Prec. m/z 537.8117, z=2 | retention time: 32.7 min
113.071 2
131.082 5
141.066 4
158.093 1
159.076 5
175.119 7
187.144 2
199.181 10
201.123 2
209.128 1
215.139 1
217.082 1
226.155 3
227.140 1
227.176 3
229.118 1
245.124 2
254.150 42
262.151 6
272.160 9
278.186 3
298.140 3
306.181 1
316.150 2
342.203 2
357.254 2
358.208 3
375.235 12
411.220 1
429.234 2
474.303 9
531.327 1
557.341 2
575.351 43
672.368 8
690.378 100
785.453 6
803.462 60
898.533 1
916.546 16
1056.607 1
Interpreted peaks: y(1) +R = 175.119 | y(2) +S = 262.151 | y(3) +L = 375.235 | y(4) +V = 474.303 | y(5) +T = 575.351 | y(6) +D = 690.378 | y(7) +L = 803.462 | y(8) +L = 916.546 | b(2) +GT = 159.076 | b(3) +L = 272.160 | y(1)-NH3 = 158.093 | y(2)-NH3 = 245.124 | y(3)-NH3 = 358.208 | y(5)-H2O = 557.341 | y(6)-H2O = 672.368 | y(7)-H2O = 785.453 | y(8)-H2O = 898.533 | b(2)-H2O = 141.066 | b(3)-H2O = 254.150 | a(2) = 131.082 | internal TL-CO = 187.144 | internal LL-CO = 199.181 | internal TV = 201.123 | internal TL = 215.139 | internal DT = 217.082 | internal LL = 227.176 | internal LD = 229.118 | internal DTV-H2O = 298.140 | internal DTV = 316.150 | internal LLD = 342.203 | internal LDTV = 429.234
Putative peptide: GTLLDTVLSR
Probability correct: 0.99
Mods: none
Formula: C46H83N13O16
Precursor mass error: +0.7 ppm
Intensity explained: 96%
Bonds covered: 8 of 9
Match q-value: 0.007
Measured neutral mass: 1073.609 Da
Cleavage: one end was not made by the enzyme
Residues the ladder does not order: G1-T2

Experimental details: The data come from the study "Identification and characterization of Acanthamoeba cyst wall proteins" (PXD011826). The sample was prepared from Acanthamoeba castellanii str. Neff. Conditions of this sample: strain: Neff; material: purified mature cyst walls. The protease used was trypsin.